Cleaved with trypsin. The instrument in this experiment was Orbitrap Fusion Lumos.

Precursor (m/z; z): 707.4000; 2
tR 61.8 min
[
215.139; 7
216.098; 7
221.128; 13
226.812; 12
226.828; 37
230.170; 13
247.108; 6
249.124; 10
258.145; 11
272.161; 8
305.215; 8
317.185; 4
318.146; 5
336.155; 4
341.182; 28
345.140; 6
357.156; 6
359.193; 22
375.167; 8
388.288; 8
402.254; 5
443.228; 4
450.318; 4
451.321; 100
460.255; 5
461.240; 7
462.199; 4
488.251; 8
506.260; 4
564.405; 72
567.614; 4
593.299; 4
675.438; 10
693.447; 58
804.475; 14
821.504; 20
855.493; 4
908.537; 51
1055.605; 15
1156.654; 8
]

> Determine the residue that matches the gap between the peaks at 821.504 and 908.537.
The observed gap, 87.033, agrees with the residue mass of serine (S), 87.032.

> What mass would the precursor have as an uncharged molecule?
With 1.00728 as the proton mass, (m/z − 1.00728) × 2 = 1412.785 Da.

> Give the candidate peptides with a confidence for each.
SGITFSQELK(+304.21), 0.99

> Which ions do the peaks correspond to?
* 451.32 = y1 +K(+304.21)
* 564.41 = y2 +L
* 693.45 = y3 +E
* 821.50 = y4 +Q
* 908.54 = y5 +S
* 1055.61 = y6 +F
* 1156.65 = y7 +T
* 258.15 = b3 +SGI
* 359.19 = b4 +T
* 506.26 = b5 +F
* 593.30 = b6 +S
* 675.44 = y3-H2O
* 804.48 = y4-NH3
* 341.18 = b4-H2O
* 488.25 = b5-H2O
* 215.14 = internal IT
* 216.10 = internal SQ
* 221.13 = internal TF-CO
* 249.12 = internal TF
* 272.16 = internal GIT
* 318.15 = internal TFS-H2O
* 336.16 = internal TFS
* 345.14 = internal SQE
* 305.22 = intact tag

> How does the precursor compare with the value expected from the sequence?
Expected m/z 707.3991; deviation +1.3 ppm.